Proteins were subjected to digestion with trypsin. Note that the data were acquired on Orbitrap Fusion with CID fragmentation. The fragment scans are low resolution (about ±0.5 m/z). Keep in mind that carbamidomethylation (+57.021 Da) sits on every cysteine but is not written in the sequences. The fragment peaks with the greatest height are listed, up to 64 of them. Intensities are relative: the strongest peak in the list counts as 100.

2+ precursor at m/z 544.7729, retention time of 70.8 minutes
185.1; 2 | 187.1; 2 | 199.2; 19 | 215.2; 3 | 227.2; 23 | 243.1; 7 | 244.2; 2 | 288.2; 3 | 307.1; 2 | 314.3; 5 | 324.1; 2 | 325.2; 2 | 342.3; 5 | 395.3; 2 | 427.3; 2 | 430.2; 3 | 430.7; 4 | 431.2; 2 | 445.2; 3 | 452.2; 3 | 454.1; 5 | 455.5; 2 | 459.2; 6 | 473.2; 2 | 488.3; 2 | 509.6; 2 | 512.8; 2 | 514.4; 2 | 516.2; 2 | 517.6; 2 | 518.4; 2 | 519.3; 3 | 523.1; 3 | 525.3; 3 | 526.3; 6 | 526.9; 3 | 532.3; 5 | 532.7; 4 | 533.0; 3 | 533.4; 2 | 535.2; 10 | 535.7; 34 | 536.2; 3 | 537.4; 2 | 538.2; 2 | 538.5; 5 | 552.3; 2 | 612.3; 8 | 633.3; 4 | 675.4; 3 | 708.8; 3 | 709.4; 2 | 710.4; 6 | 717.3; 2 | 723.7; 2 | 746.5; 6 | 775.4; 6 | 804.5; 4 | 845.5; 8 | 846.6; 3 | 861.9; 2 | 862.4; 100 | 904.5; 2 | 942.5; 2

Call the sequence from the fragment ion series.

The precursor appears at m/z 544.7729 with charge 2+; its neutral mass is 1087.531 Da.

Starting from water plus a proton (19.018), the y series reads from the C-terminus:
y2 307.1: +288.1 = perhaps C(+57.02) + K/Q (order unknown)
y3 454.1: +147.0 = F
y4 525.3: +71.2 = A
y5 612.3: +87.0 = S
y6 775.4: +163.1 = Y
y7 862.4: +87.0 = S
Delta (MH+ - last y): 226.1 = perhaps E + P, or L/I + L/I (order unknown)

b-ion series, N-terminus onward, starting at 1.007 (a proton):
b2 227.2: +226.2 = perhaps E + P, or L/I + L/I (order unknown)
b3 314.3: +87.1 = S
b(n) 942.5: +628.2 = a gap, left open
Last b ion to whole peptide (MH+, less water): 128.0 = K/Q

Across the two ladders, b 942.5 to the complement of y 307.1: 160.1 = C(+57.02)

These singly charged ions give only part of the sequence: [gap 226.2]SYSAFC(K/Q).

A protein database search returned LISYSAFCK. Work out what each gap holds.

- LI: calculated 226.168, observed 226.2
Peptide mass: 1087.537 Da (calculated).

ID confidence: 99%
Fragment annotation: 307.1 = y2; 454.1 = y3; 525.3 = y4; 612.3 = y5; 775.4 = y6; 862.4 = y7; 488.3 = y8^2; 227.2 = b2; 314.3 = b3; 942.5 = b8; 845.5 = y7-NH3; 459.2 = b4-H2O; 199.2 = a2; 535.7 = precursor-H2O^2; 846.6 = y7-NH3 isotope